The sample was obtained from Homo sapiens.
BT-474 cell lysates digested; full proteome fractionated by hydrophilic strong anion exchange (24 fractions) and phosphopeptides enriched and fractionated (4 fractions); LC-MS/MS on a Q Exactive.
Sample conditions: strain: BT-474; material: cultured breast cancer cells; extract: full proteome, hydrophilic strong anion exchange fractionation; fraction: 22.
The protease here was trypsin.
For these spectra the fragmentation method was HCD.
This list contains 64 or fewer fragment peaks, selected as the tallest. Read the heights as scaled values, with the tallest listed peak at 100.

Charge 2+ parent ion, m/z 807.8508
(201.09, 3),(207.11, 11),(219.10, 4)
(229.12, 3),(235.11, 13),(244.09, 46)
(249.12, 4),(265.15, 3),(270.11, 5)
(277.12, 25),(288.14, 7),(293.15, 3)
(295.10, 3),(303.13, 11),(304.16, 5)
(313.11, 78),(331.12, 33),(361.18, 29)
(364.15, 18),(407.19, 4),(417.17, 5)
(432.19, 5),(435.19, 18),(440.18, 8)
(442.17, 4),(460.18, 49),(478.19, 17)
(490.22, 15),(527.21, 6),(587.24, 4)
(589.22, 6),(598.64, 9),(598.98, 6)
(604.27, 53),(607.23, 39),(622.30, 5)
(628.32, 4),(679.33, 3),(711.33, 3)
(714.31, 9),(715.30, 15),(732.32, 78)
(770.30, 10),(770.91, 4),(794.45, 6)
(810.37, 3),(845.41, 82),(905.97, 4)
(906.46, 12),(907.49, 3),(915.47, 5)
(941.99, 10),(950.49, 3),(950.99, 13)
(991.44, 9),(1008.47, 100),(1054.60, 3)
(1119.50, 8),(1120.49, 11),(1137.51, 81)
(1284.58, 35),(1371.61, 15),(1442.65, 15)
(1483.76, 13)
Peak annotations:
y2 +ER	304.16
y3 +G	361.18
y4 +E	490.22
y5 +N	604.27
y6 +Q	732.32
y7 +L	845.41
y8 +Y	1008.47
y9 +E	1137.51
y10 +F	1284.58
y11 +S	1371.61
y12 +A	1442.65
b2 +[+43.0058]-EA	244.09
b3 +S	331.12
b4 +F	478.19
b5 +E	607.23
b6 +Y	770.30
y5-NH3	587.24
y6-H2O	714.31
y6-NH3	715.30
y8-NH3	991.44
y9-H2O	1119.50
y9-NH3	1120.49
b3-H2O	313.11
b4-H2O	460.18
b5-H2O	589.22
a3	303.13
SF-CO internal	207.11
SF internal	235.11
FE-CO internal	249.12
FE internal	277.12
SFE internal	364.15
ASFE internal	435.19
FEY internal	440.18
SFEY internal	527.21
Sequence: [+43.0058]-EASFEYLQNEGER
Posterior probability: 0.99
Alternatives: n/a
Mods: carbamylation on the N-terminus
Theoretical neutral mass: 1613.6958 Da
Error: -5.4 ppm
Precursor neutral mass: 1613.687 Da
Order taken from the database: E12-R13